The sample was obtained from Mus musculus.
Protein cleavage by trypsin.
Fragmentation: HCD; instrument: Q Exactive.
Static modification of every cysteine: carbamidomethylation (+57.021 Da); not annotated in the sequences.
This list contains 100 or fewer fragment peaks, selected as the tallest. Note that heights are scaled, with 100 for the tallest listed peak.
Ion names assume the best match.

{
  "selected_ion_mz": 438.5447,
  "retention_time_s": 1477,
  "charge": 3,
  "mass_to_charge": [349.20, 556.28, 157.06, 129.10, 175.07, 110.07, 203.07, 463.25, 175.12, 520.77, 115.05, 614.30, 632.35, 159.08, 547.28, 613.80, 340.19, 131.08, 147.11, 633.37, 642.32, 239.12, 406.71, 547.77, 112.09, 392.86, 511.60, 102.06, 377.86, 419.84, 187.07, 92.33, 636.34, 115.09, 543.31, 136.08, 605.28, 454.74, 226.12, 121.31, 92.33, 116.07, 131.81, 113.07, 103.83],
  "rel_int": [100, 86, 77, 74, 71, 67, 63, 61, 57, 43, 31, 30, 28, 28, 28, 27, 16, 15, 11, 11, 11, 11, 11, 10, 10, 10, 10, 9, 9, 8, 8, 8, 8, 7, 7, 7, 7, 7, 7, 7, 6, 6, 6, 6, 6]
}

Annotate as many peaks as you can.
175.12 -> y1 | 349.20 -> y6^2+ | 406.71 -> y7^2+ | 463.25 -> y8^2+ | 520.77 -> y9^2+ | 556.28 -> y10^2+ | 613.80 -> y11^2+ | 203.07 -> b2 | 543.31 -> y5-NH3 | 340.19 -> y6-H2O^2+ | 454.74 -> y8-NH3^2+ | 547.28 -> y10-H2O^2+ | 547.77 -> y10-NH3^2+ | 605.28 -> y11-NH3^2+ | 175.07 -> a2 | 159.08 -> internal-DA-CO | 187.07 -> internal-DA | 239.12 -> internal-HT | 110.07 -> imm(H) | 112.09 -> imm(R-NH3) | 614.30 -> y11^2+ isotope

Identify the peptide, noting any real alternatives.
SDADIDHTAGRR
How sure: 99%
Could also be: n/a

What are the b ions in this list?
b2.

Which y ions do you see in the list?
y1, y6, y7, y8, y9, y10 and y11.

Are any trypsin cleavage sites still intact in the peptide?
1, on the C-terminal side of R11.

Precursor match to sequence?
The computed m/z is 438.5446; the error is therefore +0.2 ppm.